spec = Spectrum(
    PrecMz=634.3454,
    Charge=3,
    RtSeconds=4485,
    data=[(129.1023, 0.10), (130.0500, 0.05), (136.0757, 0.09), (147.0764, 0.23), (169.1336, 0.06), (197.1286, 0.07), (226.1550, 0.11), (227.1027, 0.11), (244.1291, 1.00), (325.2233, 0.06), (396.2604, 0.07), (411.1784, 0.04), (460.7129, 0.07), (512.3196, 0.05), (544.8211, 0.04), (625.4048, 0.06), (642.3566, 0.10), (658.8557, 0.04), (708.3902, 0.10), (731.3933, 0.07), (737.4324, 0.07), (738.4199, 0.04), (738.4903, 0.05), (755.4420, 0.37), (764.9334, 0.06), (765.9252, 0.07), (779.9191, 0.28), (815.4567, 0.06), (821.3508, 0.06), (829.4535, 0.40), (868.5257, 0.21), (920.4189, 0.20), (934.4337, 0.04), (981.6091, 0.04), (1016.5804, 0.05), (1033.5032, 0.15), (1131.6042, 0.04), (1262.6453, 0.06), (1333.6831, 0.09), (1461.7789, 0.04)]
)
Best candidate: VPKAMDYDLLLRLEPQ
Confidence: very strong
Not ruled out: n/a
Formula: C86H141N21O25S | Theoretical neutral mass: 1900.0128 Da | Protein match: Laminin subunit beta-2 (LAMB2, P55268) | Position in protein: 615-630 | Order taken from the database: V1-P2, M5-D8
Peak annotations:
y2 244.1291
b14++ 829.4535
y6 755.4420
y1 147.0764
y7 868.5257
b8 920.4189
b9 1033.5032
internal-PK 226.1550
y2-NH3 227.1027
y5 642.3566
b12++ 708.3902
immonium Y 136.0757
b4 396.2604
y6-H2O 737.4324
b8++ 460.7129
b2 197.1286
a2 169.1336
b3 325.2233
b13++ 764.9334
internal-LRLE 512.3196
y1-NH3 130.0500
y8 981.6091
y6-NH3 738.4199

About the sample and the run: The sample was sourced from Homo sapiens. Recorded for this sample: material: brain tumor tissue; clinical group: medulloblastoma; extract: HLA class II immunoprecipitation (Tü39 and L243). Proteolytic digestion was not part of the sample preparation. Mass spectrometer Orbitrap Fusion Lumos, fragmentation HCD.